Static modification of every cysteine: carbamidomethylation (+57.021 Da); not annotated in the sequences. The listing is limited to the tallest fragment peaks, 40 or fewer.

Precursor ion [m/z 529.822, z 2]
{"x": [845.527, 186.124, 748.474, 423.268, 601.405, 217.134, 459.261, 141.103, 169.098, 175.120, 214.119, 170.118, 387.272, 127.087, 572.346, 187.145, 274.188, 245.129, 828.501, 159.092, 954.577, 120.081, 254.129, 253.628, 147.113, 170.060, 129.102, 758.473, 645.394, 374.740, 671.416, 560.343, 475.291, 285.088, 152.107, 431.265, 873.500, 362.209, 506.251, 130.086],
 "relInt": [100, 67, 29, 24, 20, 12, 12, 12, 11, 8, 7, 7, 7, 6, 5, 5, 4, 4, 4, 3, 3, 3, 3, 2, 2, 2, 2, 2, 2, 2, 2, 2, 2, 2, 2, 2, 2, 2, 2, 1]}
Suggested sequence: NVPFK(hib)IVR (confidence 90%)
Mods: hydroxyisobutyrylation on K5 | Elemental formula: C50H83N13O12 | Calculated monoisotopic mass: 1057.6284 Da | Cleavages seen: 6 of 7 | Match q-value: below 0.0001 | From protein: Stress-70 protein, mitochondrial (Hspa9, P38647) | Protein positions: 139-146
Matched peaks: 120.081 (F immonium); 175.120 (y1); 186.124 (a2); 214.119 (b2); 217.134 (int PF-CO); 245.129 (int PF); 274.188 (y2); 362.209 (int FK(hib)); 374.740 (y5 2+); 387.272 (y3); 423.268 (y6 2+); 459.261 (int PFK(hib)); 475.291 (int FK(hib)I); 572.346 (int PFK(hib)I); 601.405 (y4); 671.416 (int PFK(hib)IV); 748.474 (y5); 828.501 (y6-NH3); 845.527 (y6)

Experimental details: Origin (species): Mus musculus. Digestion protease: trypsin. The instrument in this experiment was Q Exactive Plus; ions were fragmented by HCD.